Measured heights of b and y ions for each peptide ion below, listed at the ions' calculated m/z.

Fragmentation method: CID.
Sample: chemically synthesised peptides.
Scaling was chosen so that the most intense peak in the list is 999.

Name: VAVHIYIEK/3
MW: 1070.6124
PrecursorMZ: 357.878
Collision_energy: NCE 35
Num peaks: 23
147.113 26 y1
171.113 132 b2
195.123 3 y3^2
204.124 7 b4^2
260.666 24 b5^2
270.181 4 b3
276.155 16 y2
276.655 16 y4^2
333.197 93 y5^2
342.197 15 b6^2
389.239 48 y3
398.739 8 b7^2
401.727 118 y6^2
407.240 63 b4
451.261 999 y7^2
463.261 16 b8^2
486.779 977 y8^2
520.324 10 b5
552.303 52 y4
665.387 31 y5
683.388 8 b6
796.472 8 b7
802.446 5 y6

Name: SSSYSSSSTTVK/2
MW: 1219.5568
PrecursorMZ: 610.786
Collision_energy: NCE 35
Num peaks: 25
175.071 13 b2
246.181 19 y2
262.103 17 b3
347.229 64 y3
355.190 11 y7^2
398.706 5 y8^2
425.167 108 b4
448.277 113 y4
480.238 14 y9^2
512.199 119 b5
523.754 319 y10^2
535.309 229 y5
567.270 41 y11^2
599.231 48 b6
622.341 293 y6
686.263 33 b7
709.373 500 y7
773.295 33 b8
796.405 999 y8
874.342 28 b9
959.468 253 y9
975.390 28 b10
1046.500 252 y10
1074.459 118 b11
1133.532 5 y11

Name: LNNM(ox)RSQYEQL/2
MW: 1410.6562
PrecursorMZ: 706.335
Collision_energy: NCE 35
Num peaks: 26
228.134 17 b2
260.160 85 y2
323.160 1 b5^2
342.177 9 b3
366.677 1 b6^2
389.203 36 y3
430.706 7 b7^2
489.213 19 b4
512.237 37 b8^2
552.266 100 y4
576.759 155 b9^2
592.772 58 y9^2
640.788 999 b10^2
645.314 89 b5
649.793 54 y10^2
680.325 72 y5
732.346 44 b6
767.357 36 y6
860.404 268 b7
923.458 32 y7
1023.468 275 b8
1070.494 24 y8
1152.510 340 b9
1184.536 36 y9
1280.569 4 b10
1298.579 2 y10